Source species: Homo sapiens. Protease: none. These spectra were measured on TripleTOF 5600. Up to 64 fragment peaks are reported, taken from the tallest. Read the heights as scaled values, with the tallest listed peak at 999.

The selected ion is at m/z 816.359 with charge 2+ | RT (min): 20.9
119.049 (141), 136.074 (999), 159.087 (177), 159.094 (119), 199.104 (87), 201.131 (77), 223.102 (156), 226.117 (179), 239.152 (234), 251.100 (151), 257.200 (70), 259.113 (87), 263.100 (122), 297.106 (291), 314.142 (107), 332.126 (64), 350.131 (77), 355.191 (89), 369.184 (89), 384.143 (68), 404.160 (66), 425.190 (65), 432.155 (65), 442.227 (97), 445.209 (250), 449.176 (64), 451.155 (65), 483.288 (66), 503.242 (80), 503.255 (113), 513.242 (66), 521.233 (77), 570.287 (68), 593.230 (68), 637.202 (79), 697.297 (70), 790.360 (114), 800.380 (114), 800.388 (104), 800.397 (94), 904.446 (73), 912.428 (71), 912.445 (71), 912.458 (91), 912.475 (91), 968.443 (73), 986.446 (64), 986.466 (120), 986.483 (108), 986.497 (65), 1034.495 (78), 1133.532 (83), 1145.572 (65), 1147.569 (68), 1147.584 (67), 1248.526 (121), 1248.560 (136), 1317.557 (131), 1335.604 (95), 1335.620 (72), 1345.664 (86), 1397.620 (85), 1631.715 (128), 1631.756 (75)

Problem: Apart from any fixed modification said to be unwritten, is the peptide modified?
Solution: None to report.

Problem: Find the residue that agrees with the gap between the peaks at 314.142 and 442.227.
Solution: gap=128.085; residue=lysine (K); residue mass=128.095

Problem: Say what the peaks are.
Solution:
y2 +YD: 297.106
y3 +S: 384.143
b3 +SPE: 314.142
b4 +K: 442.227
b6 +GA: 570.287
b8 +ET: 800.380
b9 +W: 986.466
b10 +F: 1133.532
b11 +D: 1248.560
b12 +S: 1335.604
b4-NH3: 425.190
b9-H2O: 968.443
b12-H2O: 1317.557
p: 1631.715
FDS-H2O internal: 332.126
FDS internal: 350.131
imm. Y: 136.074
imm. W: 159.094

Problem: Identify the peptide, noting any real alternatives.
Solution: SPEKGAETWFDSYD (prob. 0.99)

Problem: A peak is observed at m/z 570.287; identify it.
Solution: That's b6 at m/z 570.287, in other words the first 6 residues (SPEKGA), charge 1+.

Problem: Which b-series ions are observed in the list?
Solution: b3, b4, b6, b8, b9, b10, b11 and b12.

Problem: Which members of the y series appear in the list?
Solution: y2 and y3.

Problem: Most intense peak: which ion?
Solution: m/z: 136.074 | Ion: imm. Y | Description: the immonium ion of tyrosine